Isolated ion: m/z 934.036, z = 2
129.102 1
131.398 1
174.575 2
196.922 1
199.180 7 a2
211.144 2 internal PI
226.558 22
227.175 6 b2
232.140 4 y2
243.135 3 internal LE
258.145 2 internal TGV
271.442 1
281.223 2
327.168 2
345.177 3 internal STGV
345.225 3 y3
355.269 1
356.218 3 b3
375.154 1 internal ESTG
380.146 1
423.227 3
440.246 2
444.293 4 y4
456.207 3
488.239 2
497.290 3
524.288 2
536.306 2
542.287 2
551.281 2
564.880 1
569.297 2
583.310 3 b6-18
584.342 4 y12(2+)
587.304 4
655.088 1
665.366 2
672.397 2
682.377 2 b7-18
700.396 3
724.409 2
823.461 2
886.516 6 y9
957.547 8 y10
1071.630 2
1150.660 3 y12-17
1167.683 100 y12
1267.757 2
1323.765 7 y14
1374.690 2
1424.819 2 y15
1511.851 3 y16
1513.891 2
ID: LLESTGVPIAGSQAVVLGR, confident
Modifications: none
Formula: C82H143N23O26
Matched intensity: 68%
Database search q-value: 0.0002
Order taken from the database: G6-V7, P8-I9, G11-V15, G18-R19

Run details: Sample species: Fomitopsis pinicola. Proteins were subjected to digestion with trypsin. Instrument = Orbitrap Exploris 480.